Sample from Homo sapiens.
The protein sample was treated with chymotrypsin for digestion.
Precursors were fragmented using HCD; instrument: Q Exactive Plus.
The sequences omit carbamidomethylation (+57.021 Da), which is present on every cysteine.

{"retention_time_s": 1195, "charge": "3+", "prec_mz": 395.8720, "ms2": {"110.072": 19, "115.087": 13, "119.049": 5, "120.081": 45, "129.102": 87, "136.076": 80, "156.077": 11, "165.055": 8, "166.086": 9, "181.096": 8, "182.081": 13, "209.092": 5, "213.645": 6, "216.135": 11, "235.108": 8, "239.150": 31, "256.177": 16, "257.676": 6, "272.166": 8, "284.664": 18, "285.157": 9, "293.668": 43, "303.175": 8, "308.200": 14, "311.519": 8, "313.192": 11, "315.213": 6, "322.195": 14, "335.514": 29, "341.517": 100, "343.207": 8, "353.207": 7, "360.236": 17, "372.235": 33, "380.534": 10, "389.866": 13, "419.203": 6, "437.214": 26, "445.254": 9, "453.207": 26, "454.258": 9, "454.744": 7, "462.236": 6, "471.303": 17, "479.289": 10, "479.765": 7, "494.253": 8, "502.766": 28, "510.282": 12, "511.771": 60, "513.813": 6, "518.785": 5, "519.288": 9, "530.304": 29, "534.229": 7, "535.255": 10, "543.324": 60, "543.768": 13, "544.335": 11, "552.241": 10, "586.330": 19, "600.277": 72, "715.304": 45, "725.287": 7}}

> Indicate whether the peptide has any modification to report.
The answer is no.

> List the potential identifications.
VRSKDFRDY
Posterior probability: 99%
Competing matches: none close

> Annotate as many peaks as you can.
136.076 is Imm-Y, 600.277 is y4+, 120.081 is b2-NH3++, 715.304 is y5+, 293.668 is b5++, 372.235 is internal-RSK, 239.150 is b2-NH3+, 502.766 is b8++, 453.207 is y3+, 586.330 is b5+, 284.664 is b5-H2O++, 471.303 is b4+, 256.177 is b2+, 389.866 is precursor-H2O+++, 182.081 is y1+, 543.768 is y8++, 216.135 is internal-SK, 535.255 is y8-NH3++, 445.254 is b7++, 285.157 is b5-NH3++, 494.253 is b8-NH3++, 343.207 is b3+, 534.229 is internal-DFRD, 419.203 is internal-DFR, 315.213 is a3+